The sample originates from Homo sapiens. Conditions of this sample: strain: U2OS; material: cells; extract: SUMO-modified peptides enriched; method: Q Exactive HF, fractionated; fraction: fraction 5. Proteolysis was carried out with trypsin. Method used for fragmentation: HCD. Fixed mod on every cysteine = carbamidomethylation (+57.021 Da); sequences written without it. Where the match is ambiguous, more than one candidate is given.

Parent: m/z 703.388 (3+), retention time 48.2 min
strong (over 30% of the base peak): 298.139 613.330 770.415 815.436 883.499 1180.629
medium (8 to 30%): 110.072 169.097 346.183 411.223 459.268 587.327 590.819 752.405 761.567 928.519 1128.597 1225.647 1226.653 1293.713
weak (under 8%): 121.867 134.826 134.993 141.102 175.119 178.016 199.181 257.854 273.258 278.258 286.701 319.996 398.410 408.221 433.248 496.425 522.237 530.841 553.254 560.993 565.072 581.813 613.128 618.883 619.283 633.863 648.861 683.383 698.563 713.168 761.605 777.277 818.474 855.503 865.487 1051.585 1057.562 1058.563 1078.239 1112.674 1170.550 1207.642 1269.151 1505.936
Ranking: {"VRQDLASLPAELIN[+0.9840]QIGNR": "fairly confident"}
Modified residues: deamidation on N14
Chemical formula: C90H154N28O30
Theoretical neutral mass: 2107.1386 Da
Share of listed intensity explained: 79%
Bond coverage: 11 of 18
Taxon: Homo sapiens
Observed mass: 2107.142 Da
Residues the ladder does not order: V1-A6, I13-N14, G17-N18
Fragment ions: 175.119 y1 +R; 346.183 y3 +GN; 459.268 y4 +I; 587.327 y5 +Q; 815.436 y7 +IN[+0.9840]; 408.221 y7++; 928.519 y8 +L; 1057.562 y9 +E; 1128.597 y10 +A; 1225.647 y11 +P; 613.330 y11++; 683.383 b6; 770.415 b7 +S; 883.499 b8 +L; 1051.585 b10 +PA; 1180.629 b11 +E; 590.819 b11++; 1293.713 b12 +L; 1207.642 y11-H2O; 752.405 b7-H2O; 865.487 b8-H2O; 433.248 b8-H2O++; 581.813 b11-H2O++; 855.503 a8; 141.102 internal PA-CO; 169.097 internal PA; 298.139 internal PAE; 411.223 internal LPAE; 1058.563 y9 13C; 1226.653 y11 13C